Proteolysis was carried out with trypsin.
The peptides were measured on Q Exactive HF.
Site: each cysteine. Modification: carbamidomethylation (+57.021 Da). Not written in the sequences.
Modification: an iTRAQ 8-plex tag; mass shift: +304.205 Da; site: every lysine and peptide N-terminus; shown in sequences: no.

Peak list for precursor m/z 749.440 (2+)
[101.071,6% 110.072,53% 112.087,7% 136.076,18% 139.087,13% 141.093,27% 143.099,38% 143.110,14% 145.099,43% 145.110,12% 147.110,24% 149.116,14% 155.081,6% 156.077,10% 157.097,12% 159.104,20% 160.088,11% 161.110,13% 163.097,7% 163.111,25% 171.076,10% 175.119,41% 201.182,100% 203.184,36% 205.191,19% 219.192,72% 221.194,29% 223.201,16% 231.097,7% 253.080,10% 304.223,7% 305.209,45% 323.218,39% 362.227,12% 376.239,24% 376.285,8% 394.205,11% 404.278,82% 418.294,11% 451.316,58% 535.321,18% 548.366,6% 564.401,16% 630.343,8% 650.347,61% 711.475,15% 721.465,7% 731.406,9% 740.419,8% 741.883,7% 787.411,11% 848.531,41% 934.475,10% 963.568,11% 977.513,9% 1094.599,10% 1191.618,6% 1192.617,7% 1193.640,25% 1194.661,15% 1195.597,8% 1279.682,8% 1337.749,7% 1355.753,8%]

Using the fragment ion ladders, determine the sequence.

In neutral form, the 2+ precursor at m/z 749.440 has a mass of 1496.865 Da.

y ladder from the C-terminus, baseline water + proton = 19.018:
y1 451.316: +432.298 = K(+304.21)
y2 564.401: +113.085 = L/I
y3 711.475: +147.074 = F
y4 848.531: +137.056 = H
y5 963.568: +115.037 = D
y6 1094.599: +131.031 = M
Subtracting the last y ion from MH+: 403.27 = V with the terminal +304.21

b-ion series, N-terminus onward, starting at 1.007 (a proton):
b1 404.278: +403.271 = V with the terminal +304.21
b2 535.321: +131.043 = M
b3 650.347: +115.026 = D
b4 787.411: +137.064 = H
b5 934.475: +147.064 = F
What is left from the last b ion to MH+ less water: 545.39 = a gap, perhaps K(+304.21) + L/I

This spectrum was matched to VMDHFIK, which has a computed mass of 1496.863 Da. The steps do not tell L from I, so the letters chosen there are not shown by the ladders.

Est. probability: 0.99
Peak assignments:
y1	451.316
y2	564.401
y3	711.475
y4	848.531
y5	963.568
y6	1094.599
b1	404.278
b2	535.321
b3	650.347
b4	787.411
b4++	394.205
b5	934.475
a1	376.285
p-H2O++	740.419
H immonium	110.072